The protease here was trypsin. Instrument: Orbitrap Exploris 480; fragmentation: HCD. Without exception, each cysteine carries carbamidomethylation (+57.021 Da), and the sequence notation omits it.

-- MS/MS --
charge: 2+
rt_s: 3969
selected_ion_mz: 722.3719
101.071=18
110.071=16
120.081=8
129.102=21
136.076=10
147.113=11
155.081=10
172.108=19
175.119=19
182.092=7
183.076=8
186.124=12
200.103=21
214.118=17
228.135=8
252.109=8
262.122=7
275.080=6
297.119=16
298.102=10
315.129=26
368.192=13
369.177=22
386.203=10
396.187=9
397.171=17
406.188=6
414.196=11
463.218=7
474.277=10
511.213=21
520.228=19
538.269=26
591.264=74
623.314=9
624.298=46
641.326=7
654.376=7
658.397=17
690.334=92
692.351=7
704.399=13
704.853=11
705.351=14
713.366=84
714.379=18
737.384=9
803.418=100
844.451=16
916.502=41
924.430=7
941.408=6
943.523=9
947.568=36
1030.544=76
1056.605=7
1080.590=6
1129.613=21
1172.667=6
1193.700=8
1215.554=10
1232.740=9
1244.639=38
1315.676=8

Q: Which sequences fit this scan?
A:
1. QADVNLLVANACR - very high

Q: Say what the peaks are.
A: 101.071 a1+, 172.108 a2+, 175.119 y1+, 182.092 b2-H2O+, 183.076 b2-NH3+, 186.124 int VN-CO, 200.103 b2+, 214.118 int VN, 228.135 int NL, 297.119 b3-H2O+, 298.102 b3-NH3+, 315.129 b3+, 386.203 a4+, 396.187 b4-H2O+, 397.171 b4-NH3+, 406.188 y3+, 414.196 b4+, 511.213 b5-NH3+, 520.228 y4+, 591.264 y5+, 623.314 b6-H2O+, 624.298 b6-NH3+, 641.326 b6+, 690.334 y6+, 713.366 parent-H2O++, 737.384 b7-NH3+, 803.418 y7+, 916.502 y8+, 1030.544 y9+, 1129.613 y10+, 1244.639 y11+, 1315.676 y12+